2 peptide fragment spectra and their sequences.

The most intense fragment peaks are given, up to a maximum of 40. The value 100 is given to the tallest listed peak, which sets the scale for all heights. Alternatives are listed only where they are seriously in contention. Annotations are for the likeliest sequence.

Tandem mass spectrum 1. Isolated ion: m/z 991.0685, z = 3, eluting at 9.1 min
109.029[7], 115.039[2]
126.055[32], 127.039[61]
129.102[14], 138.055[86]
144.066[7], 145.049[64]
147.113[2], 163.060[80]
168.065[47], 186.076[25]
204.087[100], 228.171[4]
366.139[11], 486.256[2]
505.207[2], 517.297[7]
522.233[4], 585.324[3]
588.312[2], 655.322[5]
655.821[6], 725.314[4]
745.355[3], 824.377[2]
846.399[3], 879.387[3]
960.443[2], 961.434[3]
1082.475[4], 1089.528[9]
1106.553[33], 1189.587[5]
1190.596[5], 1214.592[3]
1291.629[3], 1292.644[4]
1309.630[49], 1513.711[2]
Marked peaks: y_1 at 147.11; y_4 at 522.23; y_7 at 879.39; b_2 at 228.17; b_4 at 486.26; b_5 at 585.32; b_6 at 745.36; b_7 at 846.40; b_8 at 960.44; y_1-H2O at 129.10; y_4-NH3 at 505.21; oxonium HexNAc fragment at 138.06; oxonium HexNAc fragment at 144.07; oxonium HexNAc-2H2O at 168.07; oxonium HexNAc-H2O at 186.08; oxonium HexNAc at 204.09; oxonium HexHexNAc at 366.14; Y1²⁺ at 655.32; Y0 at 1106.55; Y1 at 1309.63; Y1²⁺ iso1 at 655.82
Sequences that fit:
  VKEEVC[Carbamidomethyl]TN[Glycan:HexNAc2Hex9]K (confidence 90%)
Error: +1.9 ppm | Explained intensity: 58% | Protein: RE12410p (Dmel\CG10911, Q7JW48) | Position in protein: 157-165 | Protein's organism: Drosophila melanogaster

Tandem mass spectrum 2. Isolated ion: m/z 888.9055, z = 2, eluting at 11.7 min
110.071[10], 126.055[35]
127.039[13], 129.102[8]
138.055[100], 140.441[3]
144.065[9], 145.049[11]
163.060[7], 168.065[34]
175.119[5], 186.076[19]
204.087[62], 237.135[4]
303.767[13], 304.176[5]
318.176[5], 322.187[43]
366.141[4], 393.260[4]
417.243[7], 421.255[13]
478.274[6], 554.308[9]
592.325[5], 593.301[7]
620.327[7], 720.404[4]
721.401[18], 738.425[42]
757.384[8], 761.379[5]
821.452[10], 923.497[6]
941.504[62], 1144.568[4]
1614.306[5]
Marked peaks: y_3 at 318.18; y_4 at 417.24; y_5 at 554.31; b_3 at 322.19; b_4 at 421.26; b_5 at 478.27; b_6 at 592.33; y_1-H2O at 129.10; b_3-H2O at 304.18; a_4 at 393.26; oxonium HexNAc fragment at 138.06; oxonium HexNAc fragment at 144.07; oxonium HexNAc-2H2O at 168.07; oxonium HexNAc-H2O at 186.08; oxonium HexNAc at 204.09; oxonium HexHexNAc at 366.14; Y0 at 738.43; Y1 at 941.50; Y2 at 1144.57; int(HV) at 237.14; imm. H at 110.07
Sequences that fit:
  AIHVGNK carrying about 1038 Da of N-glycan of unsettled composition (confidence 90%)

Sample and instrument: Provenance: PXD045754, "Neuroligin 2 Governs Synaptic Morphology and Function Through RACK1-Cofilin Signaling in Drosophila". The sample material stems from Drosophila melanogaster. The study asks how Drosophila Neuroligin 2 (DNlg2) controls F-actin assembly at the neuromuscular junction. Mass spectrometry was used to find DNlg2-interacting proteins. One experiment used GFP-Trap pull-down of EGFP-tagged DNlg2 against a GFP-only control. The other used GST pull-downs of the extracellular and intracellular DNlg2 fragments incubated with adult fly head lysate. Experimental condition: extract: affinity pull-down. The enzyme used for digestion was trypsin. Data were collected with HCD fragmentation on Q Exactive.